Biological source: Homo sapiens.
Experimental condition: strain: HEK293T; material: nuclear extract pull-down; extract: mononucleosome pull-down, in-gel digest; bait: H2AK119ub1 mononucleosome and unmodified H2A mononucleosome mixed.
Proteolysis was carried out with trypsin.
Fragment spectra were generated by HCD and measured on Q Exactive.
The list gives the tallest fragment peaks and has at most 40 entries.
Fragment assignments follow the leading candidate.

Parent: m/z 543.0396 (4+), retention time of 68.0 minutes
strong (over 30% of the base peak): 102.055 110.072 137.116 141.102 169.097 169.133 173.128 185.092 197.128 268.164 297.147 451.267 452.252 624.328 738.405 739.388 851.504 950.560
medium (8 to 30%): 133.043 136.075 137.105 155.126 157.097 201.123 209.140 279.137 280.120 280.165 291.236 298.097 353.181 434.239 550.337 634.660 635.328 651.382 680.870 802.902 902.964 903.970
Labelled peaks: 155.126 (y1+ +K(+8)) | 291.236 (y2+ +K(+8)) | 451.267 (y3+ +C(cam)) | 550.337 (y4+ +V) | 651.382 (y5+ +T) | 738.405 (y6+ +S) | 851.504 (y7+ +L) | 950.560 (y8+ +V) | 624.328 (y10++ +C(cam)H) | 680.870 (y11++ +I) | 802.902 (y13++ +ED) | 902.964 (y15++ +SI) | 634.660 (y16+++ +P) | 197.128 (b2+ +VP) | 268.164 (b3+ +A) | 452.252 (b5+ +PS) | 137.116 (y1-H2O+) | 434.239 (b5-H2O+) | 169.133 (a2+) | 141.102 (internal PA-CO) | 157.097 (internal PS-CO) | 169.097 (internal PA) | 173.128 (internal SI-CO) | 185.092 (internal PS) | 201.123 (internal SI) | 297.147 (internal C(cam)K(+8)) | 298.097 (internal C(cam)H) | 353.181 (internal PAPS) | 102.055 (imm E) | 110.072 (imm H) | 133.043 (imm C(cam))
Peptide call: VPAPSIEDIC(cam)HVLSTVC(cam)K(+8)K(+8)
Est. probability: 99%
Could also be: n/a
Theoretical neutral mass: 2168.1304 Da; Explained intensity: 89%; Bond coverage: 15 of 18; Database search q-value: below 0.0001; From protein: Replication factor C subunit 3 (RFC3, P40938); Protein positions: 184-202; Species: Homo sapiens; Observed mass: 2168.129 Da; Order not shown by the fragments: V1-P2, E7-D8, C10-H11